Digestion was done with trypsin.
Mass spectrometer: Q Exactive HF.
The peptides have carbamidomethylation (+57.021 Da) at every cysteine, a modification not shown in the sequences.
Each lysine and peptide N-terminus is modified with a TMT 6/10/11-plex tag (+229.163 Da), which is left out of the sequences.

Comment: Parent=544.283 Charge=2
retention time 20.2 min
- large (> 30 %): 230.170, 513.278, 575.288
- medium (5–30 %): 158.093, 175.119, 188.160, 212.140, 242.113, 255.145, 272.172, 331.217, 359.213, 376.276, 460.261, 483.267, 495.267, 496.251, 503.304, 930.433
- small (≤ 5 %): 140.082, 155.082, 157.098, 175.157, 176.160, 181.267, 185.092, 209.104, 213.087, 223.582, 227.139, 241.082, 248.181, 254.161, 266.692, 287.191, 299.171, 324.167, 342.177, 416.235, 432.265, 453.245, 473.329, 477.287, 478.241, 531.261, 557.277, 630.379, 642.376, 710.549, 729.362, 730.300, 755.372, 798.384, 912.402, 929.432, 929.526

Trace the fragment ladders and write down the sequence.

Neutral precursor mass: 1086.551 Da, from m/z 544.283 at charge 2+.

Start at 19.018 (water plus a proton) and follow the y series from the C-terminus:
y1 175.119: +156.101 = R
y2 272.172: +97.053 = P
y? 513.278: +241.106 = an unresolved gap
From the last y ion up to MH+: 574.28 = an unresolved gap

b series, read from the N-terminus, starting from a proton (1.007):
b1 359.213: +358.206 = E with the terminal +229.16
b2 460.261: +101.048 = T
b3 575.288: +115.027 = D
b5 729.362: +154.074 = perhaps G + P (order unknown)
From: last b ion; to: whole peptide (MH+ - H2O); difference: 340.19 = an unresolved gap

Given the precursor mass, the b ion at 729.362 and the y ion at 272.172 break bonds that are 87.03 apart: S

Reading, N- to C-terminus: ETD[gap 154.074]SPR (unresolved stretches are given as masses).

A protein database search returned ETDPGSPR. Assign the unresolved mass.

PG accounts for the 154.074 gap (calc. 154.074).
Calculated mass 1086.551 Da; observed 1086.551 Da.

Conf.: very strong
Peak identities: 155.082 (int. PG), 157.098 (int. SP-CO), 158.093 (y1-NH3), 175.119 (y1), 185.092 (int. SP), 213.087 (int. DP), 230.170 (intact tag), 242.113 (int. PGS), 254.161 (y2-H2O), 255.145 (y2-NH3), 272.172 (y2), 331.217 (a1), 342.177 (y3-NH3), 359.213 (b1), 432.265 (a2), 460.261 (b2), 495.267 (y5-H2O), 496.251 (y5-NH3), 513.278 (y5), 557.277 (b3-H2O), 575.288 (b3), 729.362 (b5), 798.384 (b6-H2O)